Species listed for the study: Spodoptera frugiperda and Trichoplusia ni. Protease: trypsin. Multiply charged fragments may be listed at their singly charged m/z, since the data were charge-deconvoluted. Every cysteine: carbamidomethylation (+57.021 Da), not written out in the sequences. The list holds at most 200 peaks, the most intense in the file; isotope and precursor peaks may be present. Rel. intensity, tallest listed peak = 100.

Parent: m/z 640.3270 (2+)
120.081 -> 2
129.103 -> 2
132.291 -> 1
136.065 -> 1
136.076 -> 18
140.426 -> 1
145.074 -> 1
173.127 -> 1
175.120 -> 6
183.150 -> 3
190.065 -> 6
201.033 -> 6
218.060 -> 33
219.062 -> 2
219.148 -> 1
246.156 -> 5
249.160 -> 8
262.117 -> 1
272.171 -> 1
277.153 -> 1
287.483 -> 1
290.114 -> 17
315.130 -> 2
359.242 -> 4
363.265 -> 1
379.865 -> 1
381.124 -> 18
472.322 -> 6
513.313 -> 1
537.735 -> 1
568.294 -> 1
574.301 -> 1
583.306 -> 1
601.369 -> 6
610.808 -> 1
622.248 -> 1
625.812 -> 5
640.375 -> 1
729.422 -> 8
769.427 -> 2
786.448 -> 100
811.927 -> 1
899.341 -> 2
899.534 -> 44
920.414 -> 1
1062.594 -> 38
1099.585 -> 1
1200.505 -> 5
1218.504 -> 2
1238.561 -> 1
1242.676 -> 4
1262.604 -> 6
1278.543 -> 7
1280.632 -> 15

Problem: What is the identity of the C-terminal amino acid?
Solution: Residue: arginine (R).

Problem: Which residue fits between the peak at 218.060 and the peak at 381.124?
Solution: A difference of 163.064 is observed; it matches tyrosine (Y), residue mass 163.063.

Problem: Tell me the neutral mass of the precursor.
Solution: The m/z less the proton mass (1.00728), all multiplied by 2, is 1278.639 Da.

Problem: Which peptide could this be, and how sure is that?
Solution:
1) GCYIGQELLAR (prob. 99%)

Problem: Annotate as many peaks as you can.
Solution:
- 136.076: imm. Y
- 175.120: y1
- 190.065: a2
- 218.060: b2
- 219.062: b2 13C
- 246.156: y2
- 249.160: internal-YI-CO
- 277.153: internal-YI
- 315.130: internal-GQE
- 359.242: y3
- 381.124: b3
- 472.322: y4
- 601.369: y5
- 729.422: y6
- 769.427: y7-NH3
- 786.448: y7
- 899.534: y8
- 1062.594: y9

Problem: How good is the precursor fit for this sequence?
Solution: The m/z should be 640.3268 in theory, so the error is +0.3 ppm.